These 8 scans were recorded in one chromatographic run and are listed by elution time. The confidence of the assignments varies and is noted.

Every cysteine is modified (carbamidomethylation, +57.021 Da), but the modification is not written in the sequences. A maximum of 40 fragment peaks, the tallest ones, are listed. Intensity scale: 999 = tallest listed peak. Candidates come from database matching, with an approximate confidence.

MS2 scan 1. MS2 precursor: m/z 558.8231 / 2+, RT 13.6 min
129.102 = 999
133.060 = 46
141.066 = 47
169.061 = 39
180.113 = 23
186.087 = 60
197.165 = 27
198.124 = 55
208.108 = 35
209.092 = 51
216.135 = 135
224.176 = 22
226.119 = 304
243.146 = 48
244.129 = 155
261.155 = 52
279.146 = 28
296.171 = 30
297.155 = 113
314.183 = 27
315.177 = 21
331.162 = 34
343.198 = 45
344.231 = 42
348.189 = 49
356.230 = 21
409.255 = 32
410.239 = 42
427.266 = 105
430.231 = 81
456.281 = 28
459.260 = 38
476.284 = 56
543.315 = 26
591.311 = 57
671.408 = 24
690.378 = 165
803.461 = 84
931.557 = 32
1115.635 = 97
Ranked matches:
  ANKIVDKSKN (confident, 99%)
Ions assigned: 133.060 (y1) | 261.155 (y2) | 348.189 (y3) | 476.284 (y4) | 591.311 (y5) | 690.378 (y6) | 803.461 (y7) | 931.557 (y8) | 186.087 (b2) | 314.183 (b3) | 427.266 (b4) | 243.146 (y2-H2O) | 244.129 (y2-NH3) | 331.162 (y3-NH3) | 459.260 (y4-NH3) | 169.061 (b2-NH3) | 296.171 (b3-H2O) | 297.155 (b3-NH3) | 409.255 (b4-H2O) | 410.239 (b4-NH3) | 343.198 (int. VDK) | 344.231 (int. KSK) | 356.230 (int. NKI) | 430.231 (int. VDKS) | 456.281 (int. KIVD)

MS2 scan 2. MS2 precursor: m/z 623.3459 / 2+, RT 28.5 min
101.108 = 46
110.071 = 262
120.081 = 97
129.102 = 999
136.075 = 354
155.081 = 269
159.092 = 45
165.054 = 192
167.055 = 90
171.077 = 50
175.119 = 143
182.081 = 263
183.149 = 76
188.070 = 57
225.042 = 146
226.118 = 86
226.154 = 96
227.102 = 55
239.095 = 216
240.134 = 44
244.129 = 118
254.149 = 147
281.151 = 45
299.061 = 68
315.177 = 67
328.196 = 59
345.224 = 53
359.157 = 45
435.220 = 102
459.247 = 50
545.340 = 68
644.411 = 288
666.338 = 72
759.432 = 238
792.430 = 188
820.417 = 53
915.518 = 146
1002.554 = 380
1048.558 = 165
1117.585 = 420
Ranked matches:
  KDSGVDVTVGLR (confident, 99%)
Ions assigned: 175.119 (y1) | 345.224 (y3) | 545.340 (y5) | 644.411 (y6) | 759.432 (y7) | 915.518 (y9) | 1002.554 (y10) | 1117.585 (y11) | 244.129 (b2) | 328.196 (y3-NH3) | 226.118 (b2-H2O) | 227.102 (b2-NH3) | 101.108 (a1) | 359.157 (int. DSGV)

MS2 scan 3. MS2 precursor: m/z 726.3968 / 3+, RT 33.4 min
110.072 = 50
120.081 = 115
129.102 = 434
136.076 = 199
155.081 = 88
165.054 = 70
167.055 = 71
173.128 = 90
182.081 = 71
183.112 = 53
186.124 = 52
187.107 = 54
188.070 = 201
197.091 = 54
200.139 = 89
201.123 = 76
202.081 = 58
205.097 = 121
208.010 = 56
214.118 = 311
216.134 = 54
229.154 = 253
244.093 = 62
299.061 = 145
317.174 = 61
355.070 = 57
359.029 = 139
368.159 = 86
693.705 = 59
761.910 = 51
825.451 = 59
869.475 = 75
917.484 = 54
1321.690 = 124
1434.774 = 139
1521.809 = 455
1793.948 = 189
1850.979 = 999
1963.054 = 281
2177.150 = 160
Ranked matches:
  VNLGGSKSISISVAR[+14.0157]GGGRGSGF (doubtful, 20%)
  VNLGGSKSISISVARGGGR[+14.0157]GSGF (doubtful, 15%)
Ions assigned (first sequence): 1321.690 (y14) | 1434.774 (y15) | 1521.809 (y16) | 825.451 (y17++) | 1793.948 (y19) | 1850.979 (y20) | 214.118 (b2) | 205.097 (y2-H2O) | 197.091 (b2-NH3) | 186.124 (a2) | 173.128 (int. SI-CO) | 183.112 (int. SI-H2O) | 187.107 (int. SV) | 201.123 (int. SI) | 202.081 (int. GGS) | 216.134 (int. SK) | 120.081 (immonium F)

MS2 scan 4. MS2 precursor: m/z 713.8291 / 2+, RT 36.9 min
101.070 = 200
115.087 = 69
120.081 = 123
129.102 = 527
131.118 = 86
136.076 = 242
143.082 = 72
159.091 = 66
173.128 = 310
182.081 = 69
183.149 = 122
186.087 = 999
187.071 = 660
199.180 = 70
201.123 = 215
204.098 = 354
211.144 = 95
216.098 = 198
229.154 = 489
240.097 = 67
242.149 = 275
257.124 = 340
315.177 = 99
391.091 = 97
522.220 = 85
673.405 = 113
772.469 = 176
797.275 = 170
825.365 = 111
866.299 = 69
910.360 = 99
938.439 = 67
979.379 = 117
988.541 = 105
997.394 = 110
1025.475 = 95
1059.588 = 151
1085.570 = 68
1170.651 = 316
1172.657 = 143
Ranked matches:
  YDKDCDLSIIQG (fairly confident, 90%)
Ions assigned: 204.098 (y2) | 522.220 (b4) | 797.275 (b6) | 910.360 (b7) | 997.394 (b8) | 186.087 (y2-H2O) | 187.071 (y2-NH3) | 979.379 (b8-H2O) | 391.091 (int. DCD) | 101.070 (immonium Q) | 136.076 (immonium Y)

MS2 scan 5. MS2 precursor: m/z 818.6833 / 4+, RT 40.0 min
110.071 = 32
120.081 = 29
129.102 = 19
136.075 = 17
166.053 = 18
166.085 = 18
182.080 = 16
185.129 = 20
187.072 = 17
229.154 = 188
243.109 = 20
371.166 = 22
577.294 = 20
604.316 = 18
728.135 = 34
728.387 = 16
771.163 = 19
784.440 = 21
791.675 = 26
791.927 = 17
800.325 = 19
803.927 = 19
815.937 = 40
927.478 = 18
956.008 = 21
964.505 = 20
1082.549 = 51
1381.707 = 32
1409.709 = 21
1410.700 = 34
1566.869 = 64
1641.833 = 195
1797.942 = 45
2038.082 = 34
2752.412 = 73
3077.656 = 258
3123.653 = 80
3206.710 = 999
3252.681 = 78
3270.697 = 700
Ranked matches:
  SGGIRRVAGMNAALATDVGIVRTQNQDRVVM[+15.9949] (tentative, 60%)
Ions assigned: 166.053 (y1) | 815.937 (y14++) | 1641.833 (b17) | 1797.942 (b19) | 956.008 (b20++) | 2752.412 (b27) | 1566.869 (y14-CH4SO) | 2038.082 (y19-CH4SO) | 1082.549 (b11-NH3) | 577.294 (b12-NH3++)

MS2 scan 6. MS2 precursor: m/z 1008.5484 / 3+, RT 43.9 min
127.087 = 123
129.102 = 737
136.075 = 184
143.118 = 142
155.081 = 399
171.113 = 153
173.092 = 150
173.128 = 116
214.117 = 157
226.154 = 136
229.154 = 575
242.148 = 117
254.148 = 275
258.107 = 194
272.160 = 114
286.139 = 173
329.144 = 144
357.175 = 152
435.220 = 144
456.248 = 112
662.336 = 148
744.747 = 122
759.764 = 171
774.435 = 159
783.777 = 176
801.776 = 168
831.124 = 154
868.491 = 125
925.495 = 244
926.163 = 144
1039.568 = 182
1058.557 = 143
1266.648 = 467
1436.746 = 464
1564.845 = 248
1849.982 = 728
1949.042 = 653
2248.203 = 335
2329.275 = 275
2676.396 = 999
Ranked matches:
  RSGSATVAKAEAHGLKVADVKTAVAAADVVM (fairly confident, 90%)
Ions assigned: 1058.557 (b11) | 1266.648 (b13) | 662.336 (b14++) | 1436.746 (b15) | 1564.845 (b16) | 1849.982 (b19) | 925.495 (b19++) | 1949.042 (b20) | 2676.396 (b28) | 357.175 (b8-NH3++) | 456.248 (b10-H2O++) | 143.118 (int. VA-CO) | 155.081 (int. AT-H2O) | 171.113 (int. VA) | 173.092 (int. AT) | 214.117 (int. AAA) | 242.148 (int. AVA) | 254.148 (int. ATV-H2O) | 258.107 (int. AAD) | 272.160 (int. ATV) | 286.139 (int. VAD) | 329.144 (int. AAAD)

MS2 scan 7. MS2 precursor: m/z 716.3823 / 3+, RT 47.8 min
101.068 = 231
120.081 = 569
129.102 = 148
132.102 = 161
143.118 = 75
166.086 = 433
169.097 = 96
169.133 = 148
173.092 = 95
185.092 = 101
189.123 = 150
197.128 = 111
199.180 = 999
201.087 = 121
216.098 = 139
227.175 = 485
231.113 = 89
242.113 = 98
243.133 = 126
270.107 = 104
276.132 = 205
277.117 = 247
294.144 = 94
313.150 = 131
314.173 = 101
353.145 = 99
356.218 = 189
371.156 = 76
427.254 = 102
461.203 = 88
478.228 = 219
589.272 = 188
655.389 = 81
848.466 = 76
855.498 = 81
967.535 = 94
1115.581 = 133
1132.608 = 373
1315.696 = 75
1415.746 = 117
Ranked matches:
  IIEASTAESIGNIRTLPSQF (fairly confident, 90%)
Ions assigned: 166.086 (y1) | 294.144 (y2) | 478.228 (y4) | 848.466 (y7) | 1132.608 (y10) | 227.175 (b2) | 356.218 (b3) | 427.254 (b4) | 276.132 (y2-H2O) | 277.117 (y2-NH3) | 461.203 (y4-NH3) | 1115.581 (y10-NH3) | 1315.696 (y12-NH3) | 199.180 (a2) | 173.092 (int. TA) | 185.092 (int. PS) | 201.087 (int. EA) | 216.098 (int. SQ) | 243.133 (int. IE) | 313.150 (int. PSQ) | 314.173 (int. IEA) | 120.081 (immonium F)

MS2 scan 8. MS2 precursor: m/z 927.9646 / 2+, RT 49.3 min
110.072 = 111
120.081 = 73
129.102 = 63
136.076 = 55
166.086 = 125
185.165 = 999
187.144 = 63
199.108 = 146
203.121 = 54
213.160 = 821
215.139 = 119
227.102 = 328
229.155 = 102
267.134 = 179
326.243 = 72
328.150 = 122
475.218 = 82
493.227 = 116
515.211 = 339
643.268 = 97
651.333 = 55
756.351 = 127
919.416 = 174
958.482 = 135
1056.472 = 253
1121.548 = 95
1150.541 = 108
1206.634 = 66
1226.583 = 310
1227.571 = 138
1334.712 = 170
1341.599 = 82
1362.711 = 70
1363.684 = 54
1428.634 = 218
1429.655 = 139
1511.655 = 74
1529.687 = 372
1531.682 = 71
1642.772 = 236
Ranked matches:
  IVLTSDGIHYLQPETF and a sodium ion in place of a proton (+21.982 Da), position not fixed by the fragments (fairly confident, 90%)
Ions assigned: 166.086 (y1) | 267.134 (y2) | 515.211 (y4) | 643.268 (y5) | 756.351 (y6) | 919.416 (y7) | 1056.472 (y8) | 1226.583 (y10) | 1341.599 (y11) | 1428.634 (y12) | 1529.687 (y13) | 1642.772 (y14) | 213.160 (b2) | 326.243 (b3) | 185.165 (a2) | 187.144 (int. LT-CO) | 215.139 (int. LT) | 110.072 (immonium H) | 120.081 (immonium F) | 136.076 (immonium Y)

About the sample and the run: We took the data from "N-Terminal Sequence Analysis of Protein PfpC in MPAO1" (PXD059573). Sample source (organism): Pseudomonas aeruginosa PAO1. Gel band destained, reduced with DTT, alkylated with iodoacetamide, digested in-gel with trypsin, chymotrypsin or Glu-C, peptides extracted with acetonitrile and formic acid; LC-MS/MS on Q Exactive HF. Recorded for this sample: strain: MPAO1; extract: in-gel protease digest. enzyme=chymotrypsin. The mass spectrometer used for acquisition was Q Exactive HF.